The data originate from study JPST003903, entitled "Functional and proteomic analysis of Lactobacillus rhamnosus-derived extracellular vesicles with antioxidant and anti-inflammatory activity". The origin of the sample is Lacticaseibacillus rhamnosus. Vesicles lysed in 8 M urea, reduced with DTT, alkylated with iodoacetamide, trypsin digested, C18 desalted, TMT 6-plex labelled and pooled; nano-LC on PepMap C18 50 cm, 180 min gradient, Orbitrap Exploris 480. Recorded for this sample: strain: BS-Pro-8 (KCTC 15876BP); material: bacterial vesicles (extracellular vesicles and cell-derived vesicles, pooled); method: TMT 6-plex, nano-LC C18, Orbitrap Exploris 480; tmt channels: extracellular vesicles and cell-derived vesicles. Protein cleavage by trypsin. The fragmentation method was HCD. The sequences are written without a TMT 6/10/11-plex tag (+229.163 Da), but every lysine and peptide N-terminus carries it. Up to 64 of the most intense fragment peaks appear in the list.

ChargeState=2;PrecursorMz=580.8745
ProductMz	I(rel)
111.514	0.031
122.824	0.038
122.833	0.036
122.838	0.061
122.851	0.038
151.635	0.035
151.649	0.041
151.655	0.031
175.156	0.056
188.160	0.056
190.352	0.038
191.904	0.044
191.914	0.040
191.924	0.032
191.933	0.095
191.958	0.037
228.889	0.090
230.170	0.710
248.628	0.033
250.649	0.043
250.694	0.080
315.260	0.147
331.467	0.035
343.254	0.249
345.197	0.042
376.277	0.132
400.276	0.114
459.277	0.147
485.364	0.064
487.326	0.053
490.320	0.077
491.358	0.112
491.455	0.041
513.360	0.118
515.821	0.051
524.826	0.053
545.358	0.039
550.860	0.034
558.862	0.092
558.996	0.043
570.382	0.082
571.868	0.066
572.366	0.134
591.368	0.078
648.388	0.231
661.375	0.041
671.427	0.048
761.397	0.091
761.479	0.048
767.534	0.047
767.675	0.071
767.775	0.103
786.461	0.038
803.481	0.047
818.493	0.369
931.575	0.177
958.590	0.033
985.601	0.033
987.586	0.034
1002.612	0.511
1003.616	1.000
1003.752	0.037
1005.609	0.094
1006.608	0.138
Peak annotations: 376.277 y1 +K; 490.320 y2 +N; 591.368 y3 +T; 648.388 y4 +G; 761.479 y5 +L; 818.493 y6 +G; 343.254 b1 +L; 400.276 b2 +G; 513.360 b3 +L; 570.382 b4 +G; 671.427 b5 +T; 315.260 a1; 485.364 a3; 571.868 parent-H2O++; 572.366 parent-NH3++; 230.170 cleaved tag
Matches:
1. LGLGTNK (prob. 99%)
Modifications: only the fixed ones | Chemical formula: C46[13C]8H95N11[15N]2O14 | Calculated monoisotopic mass: 1159.7331 Da | Precursor error: +1.2 ppm | Neutral mass: 1159.734 Da | Order not shown by the fragments: none